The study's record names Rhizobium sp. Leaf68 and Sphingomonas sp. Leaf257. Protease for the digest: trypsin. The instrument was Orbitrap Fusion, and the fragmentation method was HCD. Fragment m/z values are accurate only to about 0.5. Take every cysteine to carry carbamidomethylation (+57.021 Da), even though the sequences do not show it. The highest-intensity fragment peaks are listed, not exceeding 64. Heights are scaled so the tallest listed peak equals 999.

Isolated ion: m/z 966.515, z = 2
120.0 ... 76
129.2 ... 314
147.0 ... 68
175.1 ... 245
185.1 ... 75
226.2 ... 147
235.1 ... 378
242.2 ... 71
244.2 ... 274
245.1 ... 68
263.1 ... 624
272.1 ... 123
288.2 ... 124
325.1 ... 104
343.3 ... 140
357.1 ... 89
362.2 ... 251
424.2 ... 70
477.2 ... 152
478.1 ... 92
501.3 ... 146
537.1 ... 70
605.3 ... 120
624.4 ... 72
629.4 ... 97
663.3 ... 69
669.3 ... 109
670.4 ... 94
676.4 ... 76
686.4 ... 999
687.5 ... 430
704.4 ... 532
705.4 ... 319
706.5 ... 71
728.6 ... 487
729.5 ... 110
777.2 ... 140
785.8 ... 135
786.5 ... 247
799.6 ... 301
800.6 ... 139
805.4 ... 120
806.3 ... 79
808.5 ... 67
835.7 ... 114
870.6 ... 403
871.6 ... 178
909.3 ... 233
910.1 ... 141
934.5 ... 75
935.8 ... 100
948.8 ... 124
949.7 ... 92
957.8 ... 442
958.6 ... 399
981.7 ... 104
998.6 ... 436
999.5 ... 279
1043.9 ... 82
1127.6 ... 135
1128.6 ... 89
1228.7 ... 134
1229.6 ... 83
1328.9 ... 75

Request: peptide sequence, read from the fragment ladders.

Precursor: m/z 966.515; charge: 2+; neutral mass: 1931.015 Da.

In the y series, reading runs from the C-terminus and begins at water plus a proton (19.018):
y1 175.1: +156.1 = R
y2 288.2: +113.1 = L/I
y4 501.3: +213.1 = perhaps G + R, or N + V (order unknown)
y5 629.4: +128.1 = K/Q
y6 686.4: +57.0 = G
y7 799.6: +113.2 = L/I
y8 870.6: +71.0 = A
y9 998.6: +128.0 = K/Q
y10 1127.6: +129.0 = E
y11 1228.7: +101.1 = T
MH+ minus the last y ion: 703.3 = an open gap

b-ion ladder, read starting at the N-terminus, from a single proton (1.007):
b2 263.1: +262.1 = perhaps D + F, or D + M(+15.99), or M + M, or V + Y (order unknown)
b3 362.2: +99.1 = V
b4 477.2: +115.0 = D
b5 605.3: +128.1 = K/Q
b6 704.4: +99.1 = V
b7 805.4: +101.0 = T
b8 934.5: +129.1 = E

So far the sequence reads (262.1 Da)VD(K/Q)VTE(K/Q)ALG(K/Q)(213.1 Da)LR, with masses in place of the unread parts. Mass does not tell L from I, so L stands for either.

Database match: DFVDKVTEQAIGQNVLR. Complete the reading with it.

262.1: DF, 262.095 by calculation
213.1: NV, 213.111 by calculation
Its calculated mass is 1931.011 Da, and the precursor gives 1931.015.

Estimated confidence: 99%
Marked peaks: 686.4 = y6, 263.1 = b2, 704.4 = b6, 728.6 = y13^2, 957.8 = p-H2O^2, 998.6 = y9, 687.5 = y6 iso1, 870.6 = y8, 235.1 = a2, 705.4 = b6 iso1, 799.6 = y7, 999.5 = y9 iso1, 362.2 = b3, 175.1 = y1, 909.3 = y16^2, 871.6 = y8 iso1, 477.2 = b4, 501.3 = y4, 800.6 = y7 iso1, 1127.6 = y10, 1228.7 = y11, 288.2 = y2, 805.4 = b7, 605.3 = b5, 835.7 = y15^2, 981.7 = y9-NH3, 629.4 = y5, 1128.6 = y10 iso1, 806.3 = b7 iso1, 120.0 = imm F, 676.4 = a6, 934.5 = b8